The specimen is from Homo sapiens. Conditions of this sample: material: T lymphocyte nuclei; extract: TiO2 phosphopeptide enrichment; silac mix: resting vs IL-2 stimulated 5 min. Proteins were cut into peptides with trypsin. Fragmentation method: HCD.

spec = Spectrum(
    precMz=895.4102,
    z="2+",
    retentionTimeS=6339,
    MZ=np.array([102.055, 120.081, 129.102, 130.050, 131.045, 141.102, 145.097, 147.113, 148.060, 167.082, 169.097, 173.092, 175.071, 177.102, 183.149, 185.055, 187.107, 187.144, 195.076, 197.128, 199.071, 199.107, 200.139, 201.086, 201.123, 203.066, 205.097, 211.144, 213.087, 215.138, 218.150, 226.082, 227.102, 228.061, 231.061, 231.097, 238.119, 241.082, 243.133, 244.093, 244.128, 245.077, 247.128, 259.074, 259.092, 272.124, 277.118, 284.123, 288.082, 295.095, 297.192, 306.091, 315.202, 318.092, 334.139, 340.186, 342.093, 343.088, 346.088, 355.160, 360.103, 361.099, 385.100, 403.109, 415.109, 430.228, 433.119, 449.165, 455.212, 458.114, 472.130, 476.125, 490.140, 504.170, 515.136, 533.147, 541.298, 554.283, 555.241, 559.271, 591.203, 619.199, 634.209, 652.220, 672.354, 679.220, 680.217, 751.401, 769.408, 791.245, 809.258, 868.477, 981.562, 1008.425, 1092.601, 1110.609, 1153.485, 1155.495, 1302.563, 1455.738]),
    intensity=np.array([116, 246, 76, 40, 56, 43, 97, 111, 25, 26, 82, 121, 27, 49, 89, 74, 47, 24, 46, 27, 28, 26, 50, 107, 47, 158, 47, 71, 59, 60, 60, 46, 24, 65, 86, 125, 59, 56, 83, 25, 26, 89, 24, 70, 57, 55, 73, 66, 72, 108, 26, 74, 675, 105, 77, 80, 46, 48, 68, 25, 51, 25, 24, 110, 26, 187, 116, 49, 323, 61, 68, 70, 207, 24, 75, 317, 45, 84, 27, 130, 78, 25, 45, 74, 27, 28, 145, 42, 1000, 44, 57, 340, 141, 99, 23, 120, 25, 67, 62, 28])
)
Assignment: [Carbamyl]-SDDDGFEIVPIEDPAK - confident
Mods: carbamylation on the N-terminus | Monoisotopic mass: 1788.8054 Da | Intensity explained: 70% | Backbone bonds with an ion: 14 of 15 | Neutral mass: 1788.806 Da | Order not fixed by the main ion series: none
Assigned peaks: [(102.06, "immonium E"), (120.08, "immonium F"), (129.10, "y1-H2O"), (131.05, "b1"), (141.10, "internal PA-CO"), (147.11, "y1"), (169.10, "internal PA"), (177.10, "internal GF-CO"), (183.15, "internal PI-CO"), (197.13, "internal VP"), (200.14, "y2-H2O"), (201.12, "y2-NH3"), (203.07, "internal DD-CO"), (205.10, "internal GF"), (211.14, "internal PI"), (213.09, "internal DP"), (215.14, "internal EI-CO"), (218.15, "y2"), (228.06, "b2-H2O"), (231.06, "internal DD"), (243.13, "internal EI"), (245.08, "internal ED"), (277.12, "internal FE"), (284.12, "internal DPA"), (288.08, "internal DDG"), (297.19, "y3-H2O"), (315.20, "y3"), (334.14, "internal GFE"), (340.19, "internal PIE"), (343.09, "b3-H2O"), (346.09, "internal DDD"), (361.10, "b3"), (403.11, "internal DDDG"), (430.23, "y4"), (449.17, "internal DGFE"), (455.21, "internal PIED"), (458.11, "b4-H2O"), (476.13, "b4"), (515.14, "b5-H2O"), (533.15, "b5"), (559.27, "y5"), (652.22, "a6"), (672.35, "y6"), (680.22, "b6"), (751.40, "y7-H2O"), (769.41, "y7"), (791.25, "b7-H2O"), (809.26, "b7"), (868.48, "y8"), (981.56, "y9"), (1092.60, "y10-H2O"), (1110.61, "y10")]